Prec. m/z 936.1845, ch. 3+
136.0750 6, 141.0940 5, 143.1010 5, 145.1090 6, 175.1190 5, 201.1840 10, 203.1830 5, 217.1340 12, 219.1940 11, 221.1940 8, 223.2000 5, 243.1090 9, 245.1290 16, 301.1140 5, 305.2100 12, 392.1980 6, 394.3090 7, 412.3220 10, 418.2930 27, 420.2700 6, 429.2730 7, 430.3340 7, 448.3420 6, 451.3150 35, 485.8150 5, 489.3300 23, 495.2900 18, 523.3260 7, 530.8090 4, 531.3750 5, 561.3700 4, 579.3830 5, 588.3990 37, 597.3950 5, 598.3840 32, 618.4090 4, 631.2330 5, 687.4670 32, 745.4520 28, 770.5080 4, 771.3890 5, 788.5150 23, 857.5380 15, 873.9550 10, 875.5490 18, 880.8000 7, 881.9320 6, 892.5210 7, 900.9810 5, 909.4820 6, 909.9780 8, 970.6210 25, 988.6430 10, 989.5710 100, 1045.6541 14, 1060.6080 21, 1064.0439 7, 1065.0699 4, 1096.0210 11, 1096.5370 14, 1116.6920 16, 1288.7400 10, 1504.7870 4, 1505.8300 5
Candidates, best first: {"(itraq8)-LAVVTSIGAGDSENQAPFFFK(itraq8)": 0.99}
Mods: an iTRAQ 8-plex tag on the N-terminus and an iTRAQ 8-plex tag on K21
Formula: C115[13C]14H200N30[15N]2O37
Theoretical neutral mass: 2805.5163 Da
Error: +5.5 ppm
Matched intensity: 69%
Bond coverage: 15 of 20
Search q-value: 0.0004
From protein: NAD(P)-binding domain-containing protein (PHATRDRAFT_42659, B7FP35)
Species: Phaeodactylum tricornutum
Stretches of unproven order: I7-G8, G10-D11, S12-Q15
Labelled peaks: int. PF-CO at 217.1340 | int. NQ at 243.1090 | int. PF at 245.1290 | int. GAGD at 301.1140 | tag ion at 305.2100 | int. PFF at 392.1980 | b1 at 418.2930 | y1 at 451.3150 | b2 at 489.3300 | y5++ at 495.2900 | y6++ at 530.8090 | b3 at 588.3990 | y2 at 598.3840 | b4 at 687.4670 | y3 at 745.4520 | b5-H2O at 770.5080 | b5 at 788.5150 | b6-H2O at 857.5380 | b6 at 875.5490 | y4 at 892.5210 | b7-H2O at 970.6210 | y5 at 989.5710 | b8 at 1045.6541 | y6 at 1060.6080 | b9 at 1116.6920 | b11 at 1288.7400

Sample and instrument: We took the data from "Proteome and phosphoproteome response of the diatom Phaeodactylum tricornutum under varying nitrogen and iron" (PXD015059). The sample derives from Phaeodactylum tricornutum. Recorded for this sample: material: cells. The enzyme used for digestion was trypsin. Measurements were performed with LTQ Orbitrap Velos as the instrument.